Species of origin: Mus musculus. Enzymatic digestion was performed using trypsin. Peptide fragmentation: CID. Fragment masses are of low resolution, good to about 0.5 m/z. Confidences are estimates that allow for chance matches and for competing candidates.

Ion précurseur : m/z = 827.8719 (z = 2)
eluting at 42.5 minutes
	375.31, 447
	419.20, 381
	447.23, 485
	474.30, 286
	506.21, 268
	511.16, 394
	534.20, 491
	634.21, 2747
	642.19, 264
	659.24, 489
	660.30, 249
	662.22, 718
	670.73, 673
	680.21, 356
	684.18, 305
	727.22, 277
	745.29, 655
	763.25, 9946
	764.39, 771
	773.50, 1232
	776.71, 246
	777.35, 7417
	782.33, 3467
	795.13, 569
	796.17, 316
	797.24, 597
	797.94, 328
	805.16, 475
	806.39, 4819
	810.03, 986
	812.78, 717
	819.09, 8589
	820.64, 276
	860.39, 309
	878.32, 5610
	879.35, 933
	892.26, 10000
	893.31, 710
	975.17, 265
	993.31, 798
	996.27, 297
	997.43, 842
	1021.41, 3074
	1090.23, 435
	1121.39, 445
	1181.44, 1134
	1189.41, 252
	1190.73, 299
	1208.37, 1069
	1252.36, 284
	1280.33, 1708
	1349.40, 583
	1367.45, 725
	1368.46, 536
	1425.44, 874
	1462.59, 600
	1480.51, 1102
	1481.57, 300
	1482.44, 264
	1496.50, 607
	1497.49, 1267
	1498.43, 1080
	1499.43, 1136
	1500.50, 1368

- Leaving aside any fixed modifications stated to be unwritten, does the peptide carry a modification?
  Yes, it is modified: a TMT 6/10/11-plex tag on the N-terminus, carbamidomethylation on C2 and carbamidomethylation on C8.

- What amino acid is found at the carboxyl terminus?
  R, arginine.

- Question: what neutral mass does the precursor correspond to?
  The neutral mass is 1653.729 Da, from (m/z − 1.00728) × 2.

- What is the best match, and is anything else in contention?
  1. (+229.16)-GC(+57.02)SQDDEC(+57.02)VSLR [firm]

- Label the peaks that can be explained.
  474.30 (y4) | 634.21 (y5 +C(+57.02)) | 763.25 (y6 +E) | 878.32 (y7 +D) | 1121.39 (y9 +QD) | 1208.37 (y10 +S) | 447.23 (b2 +(+229.16)-GC(+57.02)) | 534.20 (b3 +S) | 662.22 (b4 +Q) | 777.35 (b5 +D) | 892.26 (b6 +D) | 1021.41 (b7 +E) | 1181.44 (b8 +C(+57.02)) | 1280.33 (b9 +V) | 1367.45 (b10 +S) | 1480.51 (b11 +L) | 745.29 (y6-H2O) | 860.39 (y7-H2O) | 1349.40 (b10-H2O) | 1462.59 (b11-H2O) | 419.20 (a2) | 506.21 (a3) | 819.09 (precursor-H2O^2) | 764.39 (y6 M+1) | 879.35 (y7 M+1) | 893.31 (b6 M+1) | 1481.57 (b11 M+1)

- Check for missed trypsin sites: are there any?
  Zero.